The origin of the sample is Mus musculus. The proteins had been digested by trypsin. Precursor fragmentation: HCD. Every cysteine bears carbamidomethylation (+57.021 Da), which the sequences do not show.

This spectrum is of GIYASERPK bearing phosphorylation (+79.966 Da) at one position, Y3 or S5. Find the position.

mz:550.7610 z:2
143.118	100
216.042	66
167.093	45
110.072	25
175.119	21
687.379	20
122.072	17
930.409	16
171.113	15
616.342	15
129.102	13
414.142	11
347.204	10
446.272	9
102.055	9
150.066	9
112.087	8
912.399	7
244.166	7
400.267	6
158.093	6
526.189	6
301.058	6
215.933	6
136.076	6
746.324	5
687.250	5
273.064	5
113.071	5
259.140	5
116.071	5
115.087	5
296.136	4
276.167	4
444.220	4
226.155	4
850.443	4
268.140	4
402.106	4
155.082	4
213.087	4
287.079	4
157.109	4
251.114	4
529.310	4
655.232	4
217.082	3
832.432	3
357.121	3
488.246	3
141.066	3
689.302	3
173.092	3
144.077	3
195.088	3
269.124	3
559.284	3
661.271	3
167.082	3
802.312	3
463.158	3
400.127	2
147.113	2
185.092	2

The position is Y3, as in GIY[Phospho]ASERPK. Modification at Y3 explains b3 at 414.142, y5 at 616.342 and y6 at 687.379; modification at S5 does not.

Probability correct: 0.99
What each peak is:
m/z 102.055: Imm-E
m/z 112.087: Imm-R-NH3
m/z 129.102: y1-H2O
m/z 136.076: Imm-Y
m/z 143.118: a2
m/z 147.113: y1
m/z 171.113: b2
m/z 216.042: Imm-Y(ph)
m/z 226.155: y2-H2O
m/z 244.166: y2
m/z 400.267: y3
m/z 402.106: internal Y[Phospho]AS
m/z 414.142: b3
m/z 444.220: internal ASER
m/z 529.310: y4
m/z 616.342: y5
m/z 687.379: y6
m/z 912.399: y7-H2O
m/z 930.409: y7